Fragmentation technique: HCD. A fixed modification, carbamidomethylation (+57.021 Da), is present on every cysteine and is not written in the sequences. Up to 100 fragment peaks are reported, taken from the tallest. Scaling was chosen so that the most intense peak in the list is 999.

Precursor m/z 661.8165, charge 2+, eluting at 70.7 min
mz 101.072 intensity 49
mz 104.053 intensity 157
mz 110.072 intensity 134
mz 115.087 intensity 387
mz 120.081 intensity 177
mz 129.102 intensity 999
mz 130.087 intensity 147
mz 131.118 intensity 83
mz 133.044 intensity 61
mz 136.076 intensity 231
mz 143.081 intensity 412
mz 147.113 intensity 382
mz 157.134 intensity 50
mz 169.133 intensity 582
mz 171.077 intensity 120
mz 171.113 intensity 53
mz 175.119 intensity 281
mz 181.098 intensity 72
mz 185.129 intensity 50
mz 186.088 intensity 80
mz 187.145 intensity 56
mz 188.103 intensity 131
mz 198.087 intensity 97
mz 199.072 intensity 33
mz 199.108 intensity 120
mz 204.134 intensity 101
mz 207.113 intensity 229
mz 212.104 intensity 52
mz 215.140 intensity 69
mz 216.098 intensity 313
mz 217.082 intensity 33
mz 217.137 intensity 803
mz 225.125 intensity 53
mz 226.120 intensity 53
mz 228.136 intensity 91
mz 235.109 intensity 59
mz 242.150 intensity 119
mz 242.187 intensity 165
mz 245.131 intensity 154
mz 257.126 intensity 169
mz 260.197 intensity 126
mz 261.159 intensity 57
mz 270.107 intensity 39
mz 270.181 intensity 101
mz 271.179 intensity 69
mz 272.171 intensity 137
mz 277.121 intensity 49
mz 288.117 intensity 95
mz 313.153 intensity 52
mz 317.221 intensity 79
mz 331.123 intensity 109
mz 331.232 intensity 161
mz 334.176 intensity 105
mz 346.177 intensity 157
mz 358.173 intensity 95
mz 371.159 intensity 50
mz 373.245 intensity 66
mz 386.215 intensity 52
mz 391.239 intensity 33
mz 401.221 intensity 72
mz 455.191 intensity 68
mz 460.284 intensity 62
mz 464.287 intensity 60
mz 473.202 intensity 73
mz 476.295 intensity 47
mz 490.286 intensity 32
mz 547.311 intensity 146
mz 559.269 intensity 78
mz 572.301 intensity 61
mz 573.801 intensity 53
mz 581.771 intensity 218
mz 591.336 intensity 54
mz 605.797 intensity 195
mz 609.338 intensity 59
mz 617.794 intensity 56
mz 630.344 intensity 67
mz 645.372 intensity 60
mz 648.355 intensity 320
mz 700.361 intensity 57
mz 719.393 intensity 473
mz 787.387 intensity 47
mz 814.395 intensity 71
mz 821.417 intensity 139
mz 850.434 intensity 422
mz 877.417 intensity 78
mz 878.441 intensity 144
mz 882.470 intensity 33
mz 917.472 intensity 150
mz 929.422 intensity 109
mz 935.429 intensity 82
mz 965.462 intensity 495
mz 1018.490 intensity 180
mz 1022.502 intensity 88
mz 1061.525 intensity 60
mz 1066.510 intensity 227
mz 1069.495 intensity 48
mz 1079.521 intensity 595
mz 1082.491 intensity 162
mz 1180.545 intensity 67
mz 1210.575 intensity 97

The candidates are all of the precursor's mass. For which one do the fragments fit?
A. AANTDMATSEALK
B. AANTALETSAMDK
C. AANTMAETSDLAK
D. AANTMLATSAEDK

A, sequence AANTDMATSEALK.

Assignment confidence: 99%
Fragment ions: y1 (147.113), y2 (260.197), y3 (331.232), y5 (547.311), y6 (648.355), y7 (719.393), y8 (850.434), y9 (965.462), y10 (1066.510), y11 (1180.545), b2 (143.081), b3 (257.126), b4 (358.173), b5 (473.202), y1-H2O (129.102), y1-NH3 (130.087), y2-H2O (242.187), y6-H2O (630.344), y11-H2O²⁺ (581.771), b5-H2O (455.191), a2 (115.087), int SEA-H2O (270.107), int SEA (288.117), int NTD (331.123), Imm-M (104.053)